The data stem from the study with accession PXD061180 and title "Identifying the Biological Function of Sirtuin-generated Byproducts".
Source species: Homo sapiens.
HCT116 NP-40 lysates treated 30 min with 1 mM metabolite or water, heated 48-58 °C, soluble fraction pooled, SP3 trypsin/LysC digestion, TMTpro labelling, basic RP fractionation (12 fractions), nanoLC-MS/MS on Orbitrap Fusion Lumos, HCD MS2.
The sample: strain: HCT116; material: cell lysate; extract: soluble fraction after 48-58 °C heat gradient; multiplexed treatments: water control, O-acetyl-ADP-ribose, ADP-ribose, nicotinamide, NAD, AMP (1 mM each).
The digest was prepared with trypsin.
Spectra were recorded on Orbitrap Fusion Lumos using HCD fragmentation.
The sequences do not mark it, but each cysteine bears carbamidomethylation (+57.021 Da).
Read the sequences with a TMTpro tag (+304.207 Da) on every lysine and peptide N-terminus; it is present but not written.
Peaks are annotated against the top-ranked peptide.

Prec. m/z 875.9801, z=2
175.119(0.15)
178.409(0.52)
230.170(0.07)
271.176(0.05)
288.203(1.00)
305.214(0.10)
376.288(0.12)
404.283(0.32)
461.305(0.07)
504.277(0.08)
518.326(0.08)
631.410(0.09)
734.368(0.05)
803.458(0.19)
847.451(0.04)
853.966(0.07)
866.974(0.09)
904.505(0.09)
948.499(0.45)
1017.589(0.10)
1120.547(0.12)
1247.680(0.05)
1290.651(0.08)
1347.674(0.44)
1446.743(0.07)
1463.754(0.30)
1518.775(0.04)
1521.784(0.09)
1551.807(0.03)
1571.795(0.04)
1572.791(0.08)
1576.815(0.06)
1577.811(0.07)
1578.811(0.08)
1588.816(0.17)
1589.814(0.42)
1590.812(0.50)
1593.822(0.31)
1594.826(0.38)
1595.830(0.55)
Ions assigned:
* 175.12 = y1 +R
* 288.20 = y2 +L
* 504.28 = y4 +TD
* 734.37 = y6 +TE
* 847.45 = y7 +I
* 948.50 = y8 +T
* 1120.55 = y10 +GD
* 1290.65 = y12 +GL
* 1347.67 = y13 +G
* 404.28 = b1 +V
* 461.31 = b2 +G
* 518.33 = b3 +G
* 631.41 = b4 +L
* 803.46 = b6 +GD
* 904.51 = b7 +T
* 1017.59 = b8 +I
* 1247.68 = b10 +TE
* 1463.75 = b12 +TD
* 271.18 = y2-NH3
* 376.29 = a1
* 866.97 = precursor-H2O²⁺
* 305.21 = whole tag
Top candidate: VGGLGDTITETDLR, 0.99
Modified residues: only the fixed ones | Elemental formula: C68[13C]7H128N18[15N]2O27 | Calculated monoisotopic mass: 1749.9433 Da | Precursor error: +1.3 ppm | Cleavages seen: 10 of 13 | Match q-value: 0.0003 | From protein: Pre-mRNA-splicing factor RBM22 (RBM22, Q9NW64) | Position in protein: 236-249 | Measured neutral mass: 1749.946 Da | Cleavage: one end was not made by the enzyme | Residues the ladder does not order: G5-D6, T9-E10, T11-D12